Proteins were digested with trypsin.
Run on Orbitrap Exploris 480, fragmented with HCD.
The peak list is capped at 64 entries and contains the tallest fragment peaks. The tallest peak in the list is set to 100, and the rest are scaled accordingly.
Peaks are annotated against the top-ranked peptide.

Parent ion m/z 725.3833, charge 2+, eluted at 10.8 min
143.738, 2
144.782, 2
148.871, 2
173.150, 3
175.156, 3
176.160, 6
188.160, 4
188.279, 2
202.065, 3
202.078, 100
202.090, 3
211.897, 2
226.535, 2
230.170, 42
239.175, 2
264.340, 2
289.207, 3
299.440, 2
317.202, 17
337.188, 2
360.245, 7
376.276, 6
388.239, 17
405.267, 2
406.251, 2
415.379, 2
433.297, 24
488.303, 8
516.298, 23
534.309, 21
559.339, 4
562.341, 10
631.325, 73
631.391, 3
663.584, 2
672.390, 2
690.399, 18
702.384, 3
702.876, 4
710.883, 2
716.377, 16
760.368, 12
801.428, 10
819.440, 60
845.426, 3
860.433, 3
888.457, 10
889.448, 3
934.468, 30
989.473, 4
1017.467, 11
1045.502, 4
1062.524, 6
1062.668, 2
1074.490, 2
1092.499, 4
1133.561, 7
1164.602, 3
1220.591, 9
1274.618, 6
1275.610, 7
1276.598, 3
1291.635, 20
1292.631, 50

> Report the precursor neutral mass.
From (m/z − 1.00728) × 2 we get 1448.752 Da.

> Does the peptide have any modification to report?
Yes, a TMT 6/10/11-plex tag on the N-terminus, deamidation on N4 and a TMT 6/10/11-plex tag on K9.

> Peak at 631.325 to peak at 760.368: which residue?
Observed difference: 129.043. Matching residue: glutamate (E). Residue mass: 129.043.

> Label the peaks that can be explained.
376.276 y1 +K[TMT6plex], 433.297 y2 +G, 562.341 y3 +E, 690.399 y4 +Q, 819.440 y5 +E, 934.468 y6 +N[Deamidated], 1062.524 y7 +Q, 1133.561 y8 +A, 317.202 b1 +[TMT6plex]-S, 388.239 b2 +A, 516.298 b3 +Q, 631.325 b4 +N[Deamidated], 760.368 b5 +E, 1017.467 b7 +QE, 1074.490 b8 +G, 672.390 y4-H2O, 337.188 y4-NH3 2+, 801.428 y5-H2O, 1045.502 y7-NH3, 289.207 a1, 360.245 a2, 488.303 a3, 989.473 a7, 716.377 prec-H2O 2+, 230.170 intact tag

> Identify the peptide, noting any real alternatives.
{"[TMT6plex]-SAQN[Deamidated]EQEGK[TMT6plex]": "firm"}

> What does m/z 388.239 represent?
That's b2 at m/z 388.239, in other words the first 2 residues (SA), charge 1+.